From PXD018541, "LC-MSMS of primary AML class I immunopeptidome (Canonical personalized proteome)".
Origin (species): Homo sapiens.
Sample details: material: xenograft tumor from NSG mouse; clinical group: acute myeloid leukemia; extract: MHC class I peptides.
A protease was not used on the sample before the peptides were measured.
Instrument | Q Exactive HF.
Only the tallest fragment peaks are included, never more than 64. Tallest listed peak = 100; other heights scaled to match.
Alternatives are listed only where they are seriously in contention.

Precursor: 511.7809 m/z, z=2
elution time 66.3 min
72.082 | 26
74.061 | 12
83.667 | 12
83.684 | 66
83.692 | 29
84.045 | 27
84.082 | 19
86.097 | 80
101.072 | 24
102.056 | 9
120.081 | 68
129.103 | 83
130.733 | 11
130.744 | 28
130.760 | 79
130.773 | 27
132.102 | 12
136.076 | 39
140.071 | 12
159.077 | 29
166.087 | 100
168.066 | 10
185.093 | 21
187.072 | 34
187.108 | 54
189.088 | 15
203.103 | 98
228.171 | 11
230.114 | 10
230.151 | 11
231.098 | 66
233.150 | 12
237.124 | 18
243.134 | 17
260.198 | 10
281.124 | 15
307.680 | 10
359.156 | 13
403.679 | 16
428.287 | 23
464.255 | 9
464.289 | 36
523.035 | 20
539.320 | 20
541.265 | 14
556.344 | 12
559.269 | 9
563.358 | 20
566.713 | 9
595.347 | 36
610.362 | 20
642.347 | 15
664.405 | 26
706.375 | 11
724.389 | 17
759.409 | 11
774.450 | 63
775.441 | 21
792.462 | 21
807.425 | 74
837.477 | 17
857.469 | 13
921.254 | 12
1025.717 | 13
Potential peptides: {"TEQTVKVAF": "99%"}
Modifications: none; Matched intensity: 41%; Bonds covered: 6 of 8; Protein match: Intermembrane lipid transfer protein VPS13C (VPS13C, Q709C8); Protein positions: 1012-1020; Taxon: Homo sapiens; Precursor neutral mass: 1021.547 Da; Residues the ladder does not order: T1-E2, K6-V7
Matched peaks: 72.082 imm. V | 74.061 a1 | 84.045 imm. E-H2O | 84.082 imm. K-NH3 | 101.072 imm. Q | 102.056 imm. E | 120.081 imm. F | 166.087 y1 | 203.103 a2 | 231.098 b2 | 237.124 y2 | 359.156 b3 | 428.287 internal-TVKV | 464.289 y4 | 541.265 b5-H2O | 559.269 b5 | 563.358 y5 | 664.405 y6 | 774.450 y7-H2O | 775.441 y7-NH3 | 792.462 y7 | 857.469 b8